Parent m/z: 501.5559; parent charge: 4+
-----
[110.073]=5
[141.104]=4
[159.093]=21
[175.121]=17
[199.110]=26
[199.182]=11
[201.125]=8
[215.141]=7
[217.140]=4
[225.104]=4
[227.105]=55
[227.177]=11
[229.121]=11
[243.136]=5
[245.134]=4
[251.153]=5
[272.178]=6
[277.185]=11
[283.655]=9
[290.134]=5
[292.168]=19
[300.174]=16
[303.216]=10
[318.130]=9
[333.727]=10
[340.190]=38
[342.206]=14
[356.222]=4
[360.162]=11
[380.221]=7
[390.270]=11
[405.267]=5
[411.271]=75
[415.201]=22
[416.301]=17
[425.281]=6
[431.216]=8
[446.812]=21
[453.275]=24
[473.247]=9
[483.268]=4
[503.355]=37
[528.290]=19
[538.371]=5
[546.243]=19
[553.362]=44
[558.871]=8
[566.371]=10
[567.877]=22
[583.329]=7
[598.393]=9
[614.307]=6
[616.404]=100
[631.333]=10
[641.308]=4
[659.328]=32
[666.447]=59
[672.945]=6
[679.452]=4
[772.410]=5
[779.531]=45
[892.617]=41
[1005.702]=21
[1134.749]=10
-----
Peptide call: LDLWMLPEILIIHLKR
Probability correct: 99%
Could also be: nothing close
Chemical formula: C96H159N23O21S; Monoisotopic mass: 2002.1802 Da; Mass error: +7.1 ppm; Matched intensity: 89%; Bond coverage: 14 of 15; Protein match: Ubiquitin carboxyl-terminal hydrolase 11 (USP11, P51784); Protein's organism: Homo sapiens; Precursor neutral mass: 2002.194 Da
Peak labels: {"110.07": "imm(H)", "159.09": "imm(W)", "175.12": "y(1)", "199.11": "int PE-CO", "199.18": "int IL-CO", "201.13": "a(2)", "215.14": "int EI-CO", "217.14": "int ML-CO", "227.11": "int PE", "227.18": "int IL", "229.12": "b(2)", "243.14": "int EI", "245.13": "int ML", "251.15": "int IH", "272.18": "int LW-CO", "277.19": "y(4)²⁺", "290.13": "int WM-CO", "300.17": "int LW", "303.22": "y(2)", "318.13": "int WM", "333.73": "y(5)²⁺", "340.19": "int LPE", "342.21": "b(3)", "356.22": "int EIL", "390.27": "y(6)²⁺", "411.27": "y(10)³⁺", "415.20": "int DLW", "416.30": "y(3)", "431.22": "int LWM", "446.81": "y(7)²⁺", "453.28": "int LPEI", "503.36": "y(8)²⁺", "528.29": "b(4)", "546.24": "int DLWM", "553.36": "y(4)", "558.87": "y(9)-H2O²⁺", "567.88": "y(9)²⁺", "616.40": "y(10)²⁺", "631.33": "a(5)", "659.33": "b(5)", "666.45": "y(5)", "672.95": "y(11)²⁺", "772.41": "b(6)", "779.53": "y(6)", "892.62": "y(7)", "1005.70": "y(8)", "1134.75": "y(9)"}

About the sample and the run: The analysed material came from Homo sapiens. Proteins were cut into peptides with trypsin. MS/MS fragmentation: HCD.